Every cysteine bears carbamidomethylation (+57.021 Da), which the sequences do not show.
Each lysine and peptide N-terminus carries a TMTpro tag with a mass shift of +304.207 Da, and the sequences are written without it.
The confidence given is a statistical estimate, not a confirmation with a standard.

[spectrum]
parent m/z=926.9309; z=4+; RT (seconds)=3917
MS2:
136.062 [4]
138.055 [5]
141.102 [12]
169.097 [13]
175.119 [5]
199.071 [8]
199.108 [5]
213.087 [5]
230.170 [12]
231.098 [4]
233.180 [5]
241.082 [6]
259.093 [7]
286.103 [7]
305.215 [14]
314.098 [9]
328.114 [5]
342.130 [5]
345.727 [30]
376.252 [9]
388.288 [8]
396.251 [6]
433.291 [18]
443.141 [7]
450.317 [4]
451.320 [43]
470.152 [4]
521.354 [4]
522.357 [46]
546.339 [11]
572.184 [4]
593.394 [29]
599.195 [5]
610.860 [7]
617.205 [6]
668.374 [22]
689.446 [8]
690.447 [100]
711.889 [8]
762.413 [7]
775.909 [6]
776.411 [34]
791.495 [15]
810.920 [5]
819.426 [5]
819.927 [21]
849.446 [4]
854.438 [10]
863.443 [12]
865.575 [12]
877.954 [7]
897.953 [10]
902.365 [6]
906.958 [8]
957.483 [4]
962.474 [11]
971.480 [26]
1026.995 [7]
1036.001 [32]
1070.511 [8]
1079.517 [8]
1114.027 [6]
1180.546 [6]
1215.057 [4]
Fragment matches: 451.320 = y1, 522.357 = y2, 593.394 = y3, 690.447 = y4, 345.727 = y4^2+, 791.495 = y5, 396.251 = y5^2+, 376.252 = b1, 865.575 = b3, 433.291 = b3^2+, 546.339 = b5^2+, 610.860 = b6^2+, 668.374 = b7^2+, 711.889 = b8^2+, 776.411 = b9^2+, 819.927 = b10^2+, 863.443 = b11^2+, 906.958 = b12^2+, 971.480 = b13^2+, 1036.001 = b14^2+, 1079.517 = b15^2+, 1180.546 = b17^2+, 810.920 = b10-H2O^2+, 854.438 = b11-H2O^2+, 897.953 = b12-H2O^2+, 962.474 = b13-H2O^2+, 1026.995 = b14-H2O^2+, 1070.511 = b15-H2O^2+, 1114.027 = b16-H2O^2+, 1215.057 = b18-H3PO4^2+, 141.102 = internal-PA-CO, 169.097 = internal-PA, 199.108 = internal-TP, 213.087 = internal-ET-H2O, 231.098 = internal-ET, 241.082 = internal-EE-H2O, 259.093 = internal-EE, 305.215 = tag ion
Match: AGKPEEDSESSSEESSDS[Phospho]EEETPAAK (very weak, 25%) / AGKPEEDSESSS[Phospho]EESSDSEEETPAAK (very weak, 15%) / AGKPEEDSESS[Phospho]SEESSDSEEETPAAK (very weak, 15%) / AGKPEEDSES[Phospho]SSEESSDSEEETPAAK (very weak, 15%) / something else (very weak, 30%)
Positional isomers that this scan does not fully resolve.
Measured neutral mass: 3703.694 Da

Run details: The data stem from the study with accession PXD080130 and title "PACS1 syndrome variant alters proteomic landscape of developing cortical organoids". Sampled organism(s): Homo sapiens. Sample conditions: material: cortical organoids. Digested with trypsin. Instrument: Orbitrap Fusion Lumos, HCD.